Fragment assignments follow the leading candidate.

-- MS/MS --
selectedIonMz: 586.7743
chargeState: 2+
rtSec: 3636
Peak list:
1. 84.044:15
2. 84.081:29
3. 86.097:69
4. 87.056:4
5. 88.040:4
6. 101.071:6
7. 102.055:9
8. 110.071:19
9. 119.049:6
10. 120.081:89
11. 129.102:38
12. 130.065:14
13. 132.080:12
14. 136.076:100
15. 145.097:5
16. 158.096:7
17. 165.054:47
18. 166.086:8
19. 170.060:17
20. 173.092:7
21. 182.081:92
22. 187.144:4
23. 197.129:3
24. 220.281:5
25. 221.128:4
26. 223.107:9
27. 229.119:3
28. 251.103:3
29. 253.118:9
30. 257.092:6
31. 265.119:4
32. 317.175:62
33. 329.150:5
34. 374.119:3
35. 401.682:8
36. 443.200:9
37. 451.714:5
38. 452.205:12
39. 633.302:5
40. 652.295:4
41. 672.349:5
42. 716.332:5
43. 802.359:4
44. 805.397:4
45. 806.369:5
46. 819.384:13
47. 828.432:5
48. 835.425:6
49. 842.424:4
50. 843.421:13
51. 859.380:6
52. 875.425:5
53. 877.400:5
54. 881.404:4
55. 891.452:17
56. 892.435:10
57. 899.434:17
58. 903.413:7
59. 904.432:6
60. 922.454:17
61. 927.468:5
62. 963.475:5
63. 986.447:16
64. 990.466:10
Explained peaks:
182.081  y_1 +Y
253.118  y_2 +A
899.434  y_7
986.447  y_8 +S
672.349  b_5
819.384  b_6 +M(ox)
881.404  y_7-H2O
802.359  b_6-NH3
401.682  b_6-NH3++
903.413  b_7-NH3
451.714  b_7-H2O++
452.205  b_7-NH3++
927.468  b_8-CH4SO
84.044  immonium E-H2O
86.097  immonium L/I
102.055  immonium E
136.076  immonium Y
What it could be:
1) WSERLM(ox)TAY - 99%
Formula: C52H77N13O16S
Calculated monoisotopic mass: 1171.5332 Da
Matched intensity: 41%
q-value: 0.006
Residues the ladder does not order: E3-L5

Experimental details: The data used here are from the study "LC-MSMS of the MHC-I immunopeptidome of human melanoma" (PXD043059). Sample: Homo sapiens. Sample details: extract: MHC class I immunoprecipitated peptides. The peptides were analyzed without enzymatic digestion. MS instrument: orbitrap.